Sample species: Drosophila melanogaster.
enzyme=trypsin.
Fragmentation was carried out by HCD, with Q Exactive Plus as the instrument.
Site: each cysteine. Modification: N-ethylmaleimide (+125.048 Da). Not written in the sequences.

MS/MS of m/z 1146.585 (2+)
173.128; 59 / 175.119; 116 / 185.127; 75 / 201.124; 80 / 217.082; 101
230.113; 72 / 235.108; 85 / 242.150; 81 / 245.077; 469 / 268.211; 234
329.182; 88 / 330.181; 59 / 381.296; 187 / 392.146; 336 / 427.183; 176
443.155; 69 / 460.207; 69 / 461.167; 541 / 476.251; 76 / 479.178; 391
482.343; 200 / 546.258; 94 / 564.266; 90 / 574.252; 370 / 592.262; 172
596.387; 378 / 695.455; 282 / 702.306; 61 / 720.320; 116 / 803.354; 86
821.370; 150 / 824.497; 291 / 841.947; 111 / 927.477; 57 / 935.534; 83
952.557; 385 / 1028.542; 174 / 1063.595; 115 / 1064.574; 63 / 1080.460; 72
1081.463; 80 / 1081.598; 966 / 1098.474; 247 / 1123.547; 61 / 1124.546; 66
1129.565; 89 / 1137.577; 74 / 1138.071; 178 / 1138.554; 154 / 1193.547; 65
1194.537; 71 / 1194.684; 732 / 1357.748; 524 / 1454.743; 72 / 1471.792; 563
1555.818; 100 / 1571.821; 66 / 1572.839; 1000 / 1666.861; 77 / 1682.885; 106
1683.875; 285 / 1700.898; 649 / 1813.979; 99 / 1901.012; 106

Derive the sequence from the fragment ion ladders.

Precursor m/z 1146.585, charge 2+, neutral mass 2291.155 Da.

The y-ion series, read from the C-terminus, with a start of 19.018 (water plus a proton):
y ion 268.211: +249.193 = a gap of unknown composition
y ion 381.296: +113.085 = L/I
y ion 482.343: +101.047 = T
y ion 596.387: +114.044 = N
y ion 695.455: +99.068 = V
y ion 824.497: +129.042 = E
y ion 952.557: +128.060 = Q
y ion 1081.598: +129.041 = E
y ion 1194.684: +113.086 = L/I
y ion 1357.748: +163.064 = Y
y ion 1471.792: +114.044 = N
y ion 1572.839: +101.047 = T
y ion 1700.898: +128.059 = Q
y ion 1813.979: +113.081 = L/I
y ion 1901.012: +87.033 = S
Final y -> MH+: 391.15 = a gap of unknown composition

We read the b series from the N-terminus, starting from a proton (1.007):
b2 245.077: +244.070 = possibly D + E, or M(+15.99) + P
b3 392.146: +147.069 = F
b4 479.178: +87.032 = S
b5 592.262: +113.084 = L/I
b6 720.320: +128.058 = Q
b7 821.370: +101.050 = T
b9 1098.474: +277.104 = possibly N + Y

These singly charged ions give only part of the sequence: [gap 244.070]FSLQTNYLEQEVNTL[gap 249.193]. Read L as L or I.

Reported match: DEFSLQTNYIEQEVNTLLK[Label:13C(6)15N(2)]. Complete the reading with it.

244.070 Da is DE, whose residues add up to 244.070.
249.193 Da is LK[Label:13C(6)15N(2)], whose residues add up to 249.193.
Calculated mass 2291.141 Da; observed 2291.155 Da.

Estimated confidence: confident
Peak assignments: internal-SL-CO = 173.128 | internal-SL = 201.124 | a2 = 217.082 | internal-QT = 230.113 | internal-FS = 235.108 | internal-LQ = 242.150 | b2 = 245.077 | y2 = 268.211 | internal-SLQ = 329.182 | y3 = 381.296 | b3 = 392.146 | b4-H2O = 461.167 | internal-FSLQ = 476.251 | b4 = 479.178 | y4 = 482.343 | a5 = 564.266 | b5-H2O = 574.252 | b5 = 592.262 | y5 = 596.387 | y6 = 695.455 | b6-H2O = 702.306 | b6 = 720.320 | b7-H2O = 803.354 | b7 = 821.370 | y7 = 824.497 | y14-H2O^2+ = 841.947 | y8-NH3 = 935.534 | y8 = 952.557 | y9-H2O = 1063.595 | y9-NH3 = 1064.574 | b9-H2O = 1080.460 | b9-H2O iso1 = 1081.463 | y9 = 1081.598 | b9 = 1098.474 | prec-H2O^2+ = 1137.577 | prec-NH3^2+ = 1138.071 | b10-H2O = 1193.547 | b10-NH3 = 1194.537 | y10 = 1194.684 | y11 = 1357.748 | y12 = 1471.792 | y13-NH3 = 1555.818 | y13 = 1572.839 | y14-H2O = 1682.885 | y14-NH3 = 1683.875 | y14 = 1700.898 | y15 = 1813.979 | y16 = 1901.012